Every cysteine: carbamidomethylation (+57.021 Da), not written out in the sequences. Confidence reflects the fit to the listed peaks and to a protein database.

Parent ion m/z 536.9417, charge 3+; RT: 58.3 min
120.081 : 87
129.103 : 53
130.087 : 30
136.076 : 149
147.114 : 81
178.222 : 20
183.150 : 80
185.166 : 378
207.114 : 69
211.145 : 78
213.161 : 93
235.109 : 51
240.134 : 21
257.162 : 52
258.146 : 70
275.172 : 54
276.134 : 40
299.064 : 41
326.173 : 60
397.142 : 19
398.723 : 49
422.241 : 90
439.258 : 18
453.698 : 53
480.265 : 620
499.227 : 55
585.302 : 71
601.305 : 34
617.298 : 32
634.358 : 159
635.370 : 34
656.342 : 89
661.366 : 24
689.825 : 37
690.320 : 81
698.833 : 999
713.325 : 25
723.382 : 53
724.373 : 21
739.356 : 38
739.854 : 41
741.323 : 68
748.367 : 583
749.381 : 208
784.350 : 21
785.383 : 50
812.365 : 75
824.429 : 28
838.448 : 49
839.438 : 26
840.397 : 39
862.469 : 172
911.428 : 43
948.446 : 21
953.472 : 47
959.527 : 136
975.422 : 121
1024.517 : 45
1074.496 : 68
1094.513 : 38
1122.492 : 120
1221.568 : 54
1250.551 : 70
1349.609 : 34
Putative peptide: IVYREYEAYFQK, probability 0.99
PTMs: none
Molecular formula: C77H109N17O21
Error: +3.0 ppm
Backbone bonds with an ion: 10 of 11
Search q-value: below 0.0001
Precursor neutral mass: 1607.803 Da
Residues the ladder does not order: R4-E5
Peak assignments: {"120.081": "imm(F)", "129.103": "y1-H2O", "130.087": "y1-NH3", "136.076": "imm(Y)", "147.114": "y1", "185.166": "a2", "207.114": "int. AY-CO", "213.161": "b2", "235.109": "int. AY", "257.162": "y2-H2O", "258.146": "y2-NH3", "275.172": "y2", "276.134": "int. FQ", "422.241": "y3", "585.302": "y4", "617.298": "y9++", "656.342": "y5", "661.366": "b5", "689.825": "y10-H2O++", "690.320": "y10-NH3++", "698.833": "y10++", "739.356": "y11-H2O++", "739.854": "y11-NH3++", "748.367": "y11++", "785.383": "y6", "824.429": "b6", "948.446": "y7", "953.472": "b7", "1024.517": "b8"}

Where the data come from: The digestion used trypsin. For these measurements the instrument was Orbitrap Fusion Lumos and fragmentation was done by HCD.